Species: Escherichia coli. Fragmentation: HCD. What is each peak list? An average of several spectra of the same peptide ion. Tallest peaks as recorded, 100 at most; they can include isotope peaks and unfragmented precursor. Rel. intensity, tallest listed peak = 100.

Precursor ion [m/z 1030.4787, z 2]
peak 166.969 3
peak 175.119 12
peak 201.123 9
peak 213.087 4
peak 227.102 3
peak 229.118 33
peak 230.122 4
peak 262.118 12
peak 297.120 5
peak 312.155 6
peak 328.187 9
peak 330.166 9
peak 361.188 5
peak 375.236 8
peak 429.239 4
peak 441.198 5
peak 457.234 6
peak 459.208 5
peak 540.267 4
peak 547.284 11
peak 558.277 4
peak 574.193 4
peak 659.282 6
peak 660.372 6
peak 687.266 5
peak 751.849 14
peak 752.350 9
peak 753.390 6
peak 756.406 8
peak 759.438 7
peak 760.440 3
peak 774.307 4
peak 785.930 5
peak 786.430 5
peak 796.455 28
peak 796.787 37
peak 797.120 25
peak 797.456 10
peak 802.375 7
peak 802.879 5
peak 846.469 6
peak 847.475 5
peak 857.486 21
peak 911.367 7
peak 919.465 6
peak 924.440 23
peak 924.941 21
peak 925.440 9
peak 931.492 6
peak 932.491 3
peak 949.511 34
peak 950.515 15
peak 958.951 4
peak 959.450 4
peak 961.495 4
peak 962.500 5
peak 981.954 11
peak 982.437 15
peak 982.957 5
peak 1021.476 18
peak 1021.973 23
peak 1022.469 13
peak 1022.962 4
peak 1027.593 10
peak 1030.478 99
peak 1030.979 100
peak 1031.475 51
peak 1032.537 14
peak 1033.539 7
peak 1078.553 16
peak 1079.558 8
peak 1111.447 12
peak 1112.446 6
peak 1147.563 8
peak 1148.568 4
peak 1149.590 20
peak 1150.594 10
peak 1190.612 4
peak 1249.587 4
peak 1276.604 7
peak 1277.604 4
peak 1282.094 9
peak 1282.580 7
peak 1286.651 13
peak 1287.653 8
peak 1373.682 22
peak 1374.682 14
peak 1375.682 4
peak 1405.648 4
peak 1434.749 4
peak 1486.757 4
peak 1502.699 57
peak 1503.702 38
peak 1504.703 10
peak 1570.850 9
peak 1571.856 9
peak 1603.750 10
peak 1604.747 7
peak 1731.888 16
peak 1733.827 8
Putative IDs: {"PN[+0.9840]SNC[+57.0215]ISHAEPVSSSFAVR": "99%"}
Monoisotopic mass: 2058.9429 Da | Backbone bonds with an ion: 10 of 18 | Residues the ladder does not order: S3-C5, P11-V12, S13-V18
Peaks accounted for:
m/z 175.119: y1
m/z 213.087: b2
m/z 574.193: b5
m/z 753.390: y7
m/z 774.307: b7
m/z 911.367: b8
m/z 924.440: y17^2
m/z 924.941: y17^2 iso1
m/z 925.440: y17^2 iso2
m/z 931.492: y9-H2O
m/z 932.491: y9-H2O iso1
m/z 949.511: y9
m/z 950.515: y9 iso1
m/z 981.954: y18^2
m/z 1021.476: precursor-H2O^2
m/z 1021.973: precursor-H2O^2 iso1
m/z 1022.469: precursor-H2O^2 iso2
m/z 1022.962: precursor-H2O^2 iso3
m/z 1030.478: precursor^2
m/z 1030.979: precursor^2 iso1
m/z 1031.475: precursor^2 iso2
m/z 1078.553: y10
m/z 1079.558: y10 iso1
m/z 1111.447: b10
m/z 1112.446: b10 iso1
m/z 1149.590: y11
m/z 1150.594: y11 iso1
m/z 1286.651: y12
m/z 1287.653: y12 iso1
m/z 1373.682: y13
m/z 1374.682: y13 iso1
m/z 1375.682: y13 iso2
m/z 1486.757: y14